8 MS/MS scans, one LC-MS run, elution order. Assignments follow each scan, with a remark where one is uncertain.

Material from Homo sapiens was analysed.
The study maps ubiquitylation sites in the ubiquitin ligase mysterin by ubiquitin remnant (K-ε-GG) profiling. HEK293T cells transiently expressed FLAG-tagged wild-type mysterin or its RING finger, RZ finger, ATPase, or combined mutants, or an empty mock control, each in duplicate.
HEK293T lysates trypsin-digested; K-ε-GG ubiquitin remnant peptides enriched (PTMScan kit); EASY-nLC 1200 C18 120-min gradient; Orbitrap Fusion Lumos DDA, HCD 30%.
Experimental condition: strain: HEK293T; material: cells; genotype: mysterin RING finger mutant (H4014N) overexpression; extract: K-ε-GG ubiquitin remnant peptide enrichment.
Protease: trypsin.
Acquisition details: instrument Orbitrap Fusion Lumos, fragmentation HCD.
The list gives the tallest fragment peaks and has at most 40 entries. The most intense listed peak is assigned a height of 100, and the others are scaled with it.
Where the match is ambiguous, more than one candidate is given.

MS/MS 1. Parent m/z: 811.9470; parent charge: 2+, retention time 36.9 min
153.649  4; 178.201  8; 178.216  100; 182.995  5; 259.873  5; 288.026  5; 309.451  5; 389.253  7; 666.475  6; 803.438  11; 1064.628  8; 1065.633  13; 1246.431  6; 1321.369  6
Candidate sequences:
1. EDSVKPGAHLTVK(+114.04)K: 55%
2. EDSVKPGAHLTVKK(+114.04): 5%
Explained peaks (first sequence):
389.253  y2
1064.628  y9
803.438  p-NH3(2+)

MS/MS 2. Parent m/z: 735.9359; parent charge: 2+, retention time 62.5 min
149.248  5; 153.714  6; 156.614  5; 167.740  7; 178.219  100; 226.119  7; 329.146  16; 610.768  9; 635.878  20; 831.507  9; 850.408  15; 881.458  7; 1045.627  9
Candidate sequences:
1. LSPQTLTTIVK(+114.04)R: 90%
Explained peaks:
831.507  y6
1045.627  y8
635.878  y10(2+)

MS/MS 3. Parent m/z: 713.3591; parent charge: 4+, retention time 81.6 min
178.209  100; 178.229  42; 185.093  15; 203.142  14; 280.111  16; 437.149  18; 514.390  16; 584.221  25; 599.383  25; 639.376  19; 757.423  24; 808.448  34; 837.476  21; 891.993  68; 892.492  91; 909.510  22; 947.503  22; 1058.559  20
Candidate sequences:
1. C(+57.02)FEFELNQPATSYLK(+114.04)ATHPELIK: 90%
Explained peaks:
599.383  y5
837.476  y7
757.423  y12(2+)
891.993  y15(2+)
437.149  b3
584.221  b4
947.503  y16-NH3(2+)
280.111  a2
892.492  y15(2+) M+1

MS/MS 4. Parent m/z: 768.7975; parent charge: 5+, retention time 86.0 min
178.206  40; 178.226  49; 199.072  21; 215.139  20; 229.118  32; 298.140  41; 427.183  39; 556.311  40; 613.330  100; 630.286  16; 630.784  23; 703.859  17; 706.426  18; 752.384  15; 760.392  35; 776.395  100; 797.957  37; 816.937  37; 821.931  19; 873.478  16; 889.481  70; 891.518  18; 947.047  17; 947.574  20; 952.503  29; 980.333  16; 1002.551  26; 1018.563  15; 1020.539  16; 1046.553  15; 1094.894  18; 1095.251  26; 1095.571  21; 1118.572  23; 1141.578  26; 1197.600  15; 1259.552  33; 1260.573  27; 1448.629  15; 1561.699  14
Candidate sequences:
1. ESVELPLTHPEYYEEMGIKPPK(+114.04)GVILYGPPGTGK: 60%
Explained peaks:
556.311  y6
613.330  y7
776.395  y8
889.481  y9
1002.551  y10
797.957  y15(2+)
947.047  y18(2+)
1094.894  y29(3+)
1095.571  b28(3+)
199.072  b2-H2O
298.140  b3-H2O
427.183  b4-H2O
215.139  internal LT
229.118  internal VE
706.426  internal PPK(+114.04)GVI

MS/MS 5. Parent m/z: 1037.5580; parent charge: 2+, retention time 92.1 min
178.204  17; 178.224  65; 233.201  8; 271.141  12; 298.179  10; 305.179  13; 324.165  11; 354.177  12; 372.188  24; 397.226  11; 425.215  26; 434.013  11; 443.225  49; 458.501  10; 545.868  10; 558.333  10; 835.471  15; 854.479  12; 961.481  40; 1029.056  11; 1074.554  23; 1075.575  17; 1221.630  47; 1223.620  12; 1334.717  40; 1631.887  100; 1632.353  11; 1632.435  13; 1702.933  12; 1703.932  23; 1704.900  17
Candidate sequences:
1. EK(+114.04)APSIIFIDELDAIGTK: 90%
Explained peaks:
305.179  y3
961.481  y9
1074.554  y10
1221.630  y11
1334.717  y12
1631.887  y15
1702.933  y16
372.188  b2
443.225  b3
354.177  b2-H2O
425.215  b3-H2O
835.471  b7-H2O
1029.056  p-NH3(2+)
1703.932  y16 M+1

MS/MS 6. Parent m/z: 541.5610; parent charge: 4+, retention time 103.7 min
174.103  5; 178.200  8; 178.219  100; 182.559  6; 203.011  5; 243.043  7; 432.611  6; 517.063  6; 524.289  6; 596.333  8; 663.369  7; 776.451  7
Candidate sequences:
1. HGPLALVDKLM(+15.99)PVIMIIMR: 60%
Explained peaks:
663.369  y5
776.451  y6
596.333  b11(2+)

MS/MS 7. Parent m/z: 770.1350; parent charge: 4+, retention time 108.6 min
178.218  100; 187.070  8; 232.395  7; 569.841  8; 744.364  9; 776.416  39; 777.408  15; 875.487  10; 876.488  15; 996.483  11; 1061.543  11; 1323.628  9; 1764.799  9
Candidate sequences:
1. MPAILDGEEAVSK(+114.04)WLDFGEVSTQEALK: 60%
Explained peaks:
776.416  y7
875.487  y8
1061.543  y10
1323.628  y12

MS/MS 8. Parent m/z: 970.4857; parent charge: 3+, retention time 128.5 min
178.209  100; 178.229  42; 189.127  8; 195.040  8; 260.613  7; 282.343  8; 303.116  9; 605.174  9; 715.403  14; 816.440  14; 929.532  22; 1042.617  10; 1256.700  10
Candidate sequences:
1. SISDMWTMVK(+114.04)QMTDVLLTPATDALK: 60%
Explained peaks:
715.403  y7
816.440  y8
929.532  y9
1042.617  y10
1256.700  y12